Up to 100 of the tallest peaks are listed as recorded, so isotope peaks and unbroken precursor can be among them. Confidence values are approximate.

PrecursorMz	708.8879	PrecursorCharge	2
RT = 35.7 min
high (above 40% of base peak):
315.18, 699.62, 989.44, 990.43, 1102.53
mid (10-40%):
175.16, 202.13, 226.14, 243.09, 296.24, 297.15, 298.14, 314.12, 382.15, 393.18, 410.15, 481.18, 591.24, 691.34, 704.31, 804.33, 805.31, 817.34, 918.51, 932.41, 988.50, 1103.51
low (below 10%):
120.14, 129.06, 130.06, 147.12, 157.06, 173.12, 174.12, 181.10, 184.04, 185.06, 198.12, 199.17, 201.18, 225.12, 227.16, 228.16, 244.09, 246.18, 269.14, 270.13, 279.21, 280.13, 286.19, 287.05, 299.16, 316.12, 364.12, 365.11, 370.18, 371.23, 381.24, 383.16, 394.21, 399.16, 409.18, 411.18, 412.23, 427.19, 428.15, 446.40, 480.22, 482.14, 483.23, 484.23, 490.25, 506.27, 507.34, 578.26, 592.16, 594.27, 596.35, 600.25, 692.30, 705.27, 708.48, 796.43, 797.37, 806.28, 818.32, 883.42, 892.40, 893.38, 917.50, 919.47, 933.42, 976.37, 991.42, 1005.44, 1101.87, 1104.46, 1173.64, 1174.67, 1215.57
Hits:
- NSILGDILTSIDR	99%
PTMs: none | Elemental formula: C60H105N17O22 | Calculated monoisotopic mass: 1415.7620 Da | Bonds covered: 9 of 12 | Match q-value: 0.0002 | Precursor neutral mass: 1415.761 Da | Residues whose order the peaks leave open: N1-S2, S10-D12
Labelled peaks:
  175.16 y1 +R
  490.25 y4 +SID
  591.24 y5 +T
  704.31 y6 +L
  817.34 y7 +I
  409.18 y7++
  932.41 y8 +D
  989.44 y9 +G
  1102.53 y10 +L
  1215.57 y11 +I
  202.13 b2 +NS
  315.18 b3 +I
  428.15 b4 +L
  600.25 b6 +GD
  157.06 y1-H2O
  184.04 b2-H2O
  297.15 b3-H2O
  410.15 b4-H2O
  174.12 a2
  287.05 a3
  699.62 p-H2O++
  592.16 y5 13C
  705.27 y6 13C
  818.32 y7 13C
  933.42 y8 13C
  990.43 y9 13C
  1103.51 y10 13C

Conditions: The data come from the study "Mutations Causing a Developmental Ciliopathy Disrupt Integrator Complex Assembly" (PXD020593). Species listed for the study: Drosophila melanogaster and Homo sapiens. The protease used was trypsin. Tandem mass spectra were obtained on Orbitrap Fusion. Fragment tolerance: 0.5 m/z.